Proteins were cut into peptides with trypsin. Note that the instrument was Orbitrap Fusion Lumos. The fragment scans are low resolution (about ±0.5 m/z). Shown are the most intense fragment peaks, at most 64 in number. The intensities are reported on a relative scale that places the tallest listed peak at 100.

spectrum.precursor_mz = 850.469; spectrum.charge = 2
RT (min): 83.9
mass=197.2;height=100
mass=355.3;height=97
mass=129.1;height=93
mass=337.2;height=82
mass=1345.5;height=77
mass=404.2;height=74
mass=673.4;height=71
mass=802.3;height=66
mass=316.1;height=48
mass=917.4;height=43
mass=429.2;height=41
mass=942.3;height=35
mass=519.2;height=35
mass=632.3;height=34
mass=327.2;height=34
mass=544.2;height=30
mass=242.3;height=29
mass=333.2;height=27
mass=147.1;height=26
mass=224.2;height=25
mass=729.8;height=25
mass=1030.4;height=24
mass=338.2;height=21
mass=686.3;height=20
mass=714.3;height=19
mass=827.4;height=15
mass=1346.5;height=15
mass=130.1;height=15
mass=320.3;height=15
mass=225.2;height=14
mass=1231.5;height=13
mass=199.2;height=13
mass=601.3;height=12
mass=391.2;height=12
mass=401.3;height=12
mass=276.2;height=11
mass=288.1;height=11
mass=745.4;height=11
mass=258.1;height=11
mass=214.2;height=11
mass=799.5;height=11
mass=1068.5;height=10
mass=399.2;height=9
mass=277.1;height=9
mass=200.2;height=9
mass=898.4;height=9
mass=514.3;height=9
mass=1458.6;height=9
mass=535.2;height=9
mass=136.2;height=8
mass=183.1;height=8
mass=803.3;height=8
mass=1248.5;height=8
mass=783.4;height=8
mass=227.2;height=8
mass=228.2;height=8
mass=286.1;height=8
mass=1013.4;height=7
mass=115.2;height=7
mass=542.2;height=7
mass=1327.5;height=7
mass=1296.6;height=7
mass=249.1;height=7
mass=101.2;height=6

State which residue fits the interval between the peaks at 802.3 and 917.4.
Gap 115.1: aspartate (D), residue mass 115.0.

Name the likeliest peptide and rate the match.
KLLPW[Dioxidation]IDGLLDAGEK, 0.90

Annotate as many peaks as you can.
355.3 (b(3)), 129.1 (y(1)-H2O), 337.2 (b(3)-H2O), 1345.5 (y(12)), 404.2 (y(4)), 673.4 (y(12)^2), 802.3 (y(8)), 316.1 (y(3)-NH3), 917.4 (y(9)), 519.2 (y(5)), 632.3 (y(6)), 327.2 (a(3)), 242.3 (b(2)), 333.2 (y(3)), 147.1 (y(1)), 224.2 (b(2)-H2O), 729.8 (y(13)^2), 1030.4 (y(10)), 1346.5 (y(12) iso1), 1231.5 (y(11)-NH3), 276.2 (y(2)), 745.4 (y(7)), 258.1 (y(2)-H2O), 214.2 (a(2)), 1068.5 (b(9)), 898.4 (b(7)), 1458.6 (y(13)), 803.3 (y(8) iso1), 1248.5 (y(11)), 783.4 (b(6)), 1013.4 (y(10)-NH3), 1327.5 (y(12)-H2O), 1296.6 (b(11)), 101.2 (a(1))

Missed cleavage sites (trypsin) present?
1, located after K1.

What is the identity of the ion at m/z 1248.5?
The signal at m/z 1248.5 is annotated y(11): the last 11 residues (WIDGLLDAGEK), charge 1+.

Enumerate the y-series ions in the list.
y1, y2, y3, y4, y5, y6, y7, y8, y9, y10, y11, y12 and y13.

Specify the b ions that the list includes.
b2, b3, b6, b7, b9 and b11.